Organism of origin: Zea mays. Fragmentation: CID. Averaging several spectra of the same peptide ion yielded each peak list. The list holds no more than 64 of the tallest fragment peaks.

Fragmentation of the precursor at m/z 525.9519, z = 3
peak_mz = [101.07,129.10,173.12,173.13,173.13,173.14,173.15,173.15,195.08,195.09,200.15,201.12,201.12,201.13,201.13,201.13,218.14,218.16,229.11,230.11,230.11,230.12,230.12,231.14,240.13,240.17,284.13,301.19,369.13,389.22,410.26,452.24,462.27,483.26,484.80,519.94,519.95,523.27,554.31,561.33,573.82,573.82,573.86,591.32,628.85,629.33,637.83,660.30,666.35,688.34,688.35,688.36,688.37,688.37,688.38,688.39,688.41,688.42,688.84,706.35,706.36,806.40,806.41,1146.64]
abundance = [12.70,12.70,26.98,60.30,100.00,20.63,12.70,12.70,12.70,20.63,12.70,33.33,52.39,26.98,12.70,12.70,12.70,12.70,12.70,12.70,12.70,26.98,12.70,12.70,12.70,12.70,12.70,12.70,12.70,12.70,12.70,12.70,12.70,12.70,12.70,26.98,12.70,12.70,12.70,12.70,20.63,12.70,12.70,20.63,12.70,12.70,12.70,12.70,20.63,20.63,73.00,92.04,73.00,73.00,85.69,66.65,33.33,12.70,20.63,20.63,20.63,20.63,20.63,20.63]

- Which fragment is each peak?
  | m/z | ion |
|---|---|
| 218.14 | y2+ +AK |
| 462.27 | y4+ +ML |
| 591.32 | y5+ +E |
| 706.35 | y6+ +D |
| 1146.64 | y10+ |
| 573.82 | y10++ |
| 637.83 | y11++ +Q |
| 688.37 | y12++ +T |
| 201.12 | b2+ +TV |
| 629.33 | b6+ |
| 129.10 | y1-H2O+ |
| 688.34 | y6-H2O+ |
| 628.85 | y11-H2O++ |
| 483.26 | b5-H2O+ |
| 706.36 | b13-H2O++ |
| 173.13 | a2+ |
| 519.95 | prec-H2O+++ |

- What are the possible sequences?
  1. TVTQAQKLDEMLAK, 0.99